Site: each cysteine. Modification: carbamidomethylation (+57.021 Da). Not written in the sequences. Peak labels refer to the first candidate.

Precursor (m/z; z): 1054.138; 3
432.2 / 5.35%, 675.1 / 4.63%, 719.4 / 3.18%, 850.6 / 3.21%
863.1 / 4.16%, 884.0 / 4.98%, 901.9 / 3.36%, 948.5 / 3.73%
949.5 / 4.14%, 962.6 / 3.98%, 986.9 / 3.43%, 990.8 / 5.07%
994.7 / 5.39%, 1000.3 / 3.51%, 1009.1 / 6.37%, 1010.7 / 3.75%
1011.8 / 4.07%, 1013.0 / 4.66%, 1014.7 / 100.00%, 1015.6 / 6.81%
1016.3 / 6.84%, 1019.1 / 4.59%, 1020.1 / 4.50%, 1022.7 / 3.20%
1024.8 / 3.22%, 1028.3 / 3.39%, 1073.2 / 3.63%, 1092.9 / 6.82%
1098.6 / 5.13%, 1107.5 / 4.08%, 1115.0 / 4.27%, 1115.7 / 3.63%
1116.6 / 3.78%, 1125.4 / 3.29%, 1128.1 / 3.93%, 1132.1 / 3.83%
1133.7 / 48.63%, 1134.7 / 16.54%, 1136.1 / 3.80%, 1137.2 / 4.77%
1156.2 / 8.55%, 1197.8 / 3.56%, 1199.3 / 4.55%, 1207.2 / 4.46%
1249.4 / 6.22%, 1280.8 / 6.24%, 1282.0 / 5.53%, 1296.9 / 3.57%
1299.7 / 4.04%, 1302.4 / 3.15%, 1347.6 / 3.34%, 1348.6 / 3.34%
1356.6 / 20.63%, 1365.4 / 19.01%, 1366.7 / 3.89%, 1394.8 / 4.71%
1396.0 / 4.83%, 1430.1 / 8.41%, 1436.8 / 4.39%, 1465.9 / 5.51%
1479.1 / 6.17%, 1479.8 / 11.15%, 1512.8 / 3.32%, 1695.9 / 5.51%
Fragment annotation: 432.2: y4, 1133.7: y11, 1280.8: y12 +F, 1394.8: y13 +N, 1465.9: y14 +A, 863.1: y16++ +CV, 1695.9: b14, 884.0: b15++ +A, 1014.7: b17++ +NF, 1430.1: b25++, 1115.7: y11-H2O, 1347.6: b11-H2O, 1156.2: y21++ or b20-H2O++, 1356.6: b24-H2O++ or b24-NH3++, 1365.4: b11 or b24++, 1134.7: y11 M+1, 1396.0: y13 M+1
Plausible peptides:
#1 EGQCCSQCQQVACVANFPFGSVTIEVGK | 90%
Formula: C131H206N38O45S4
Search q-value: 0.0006

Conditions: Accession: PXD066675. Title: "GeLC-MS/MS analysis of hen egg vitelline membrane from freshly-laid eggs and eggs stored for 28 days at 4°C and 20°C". Taxon: Gallus gallus. The study asks how the proteome of the hen egg vitelline membrane changes during 28 days of egg storage at 4 °C and at 20 °C. Membranes from freshly laid eggs and from stored eggs were pooled (six pools of four eggs per condition) and analysed by label-free GeLC-MS/MS in technical triplicate. Sample details: strain: Lohmann Tradition laying hens; material: egg vitelline membrane; time: 28 days storage; treatment: storage at 4 °C. Digest: trypsin. Spectrometer: LTQ Orbitrap Velos. The fragment scans are low resolution (about ±0.5 m/z).